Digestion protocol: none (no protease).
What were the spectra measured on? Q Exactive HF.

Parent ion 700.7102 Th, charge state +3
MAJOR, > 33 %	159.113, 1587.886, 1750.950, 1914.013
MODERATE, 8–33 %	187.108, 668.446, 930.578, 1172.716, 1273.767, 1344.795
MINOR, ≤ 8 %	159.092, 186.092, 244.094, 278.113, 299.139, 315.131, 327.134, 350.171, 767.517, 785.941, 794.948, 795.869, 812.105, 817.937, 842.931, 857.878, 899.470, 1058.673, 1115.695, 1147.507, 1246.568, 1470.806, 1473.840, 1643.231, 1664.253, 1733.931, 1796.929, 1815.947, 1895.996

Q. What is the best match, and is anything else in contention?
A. SVYYNEATGGKYVPRAILV (almost certain, 99%)

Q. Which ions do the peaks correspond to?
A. [(159.113, "a2"), (187.108, "b2"), (244.094, "int NE"), (278.113, "int YN"), (299.139, "int YY-CO"), (315.131, "int NEA"), (327.134, "int YY"), (350.171, "b3"), (668.446, "y6"), (767.517, "y7"), (785.941, "y15-NH3++"), (930.578, "y8"), (1058.673, "y9"), (1115.695, "y10"), (1172.716, "y11"), (1273.767, "y12"), (1344.795, "y13"), (1473.840, "y14"), (1587.886, "y15"), (1733.931, "y16-NH3"), (1750.950, "y16"), (1895.996, "y17-H2O"), (1914.013, "y17")]

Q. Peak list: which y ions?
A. y6, y7, y8, y9, y10, y11, y12, y13, y14, y15, y16 and y17.

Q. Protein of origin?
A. Tubulin beta chain (TUBB, P07437), residues 48 to 66.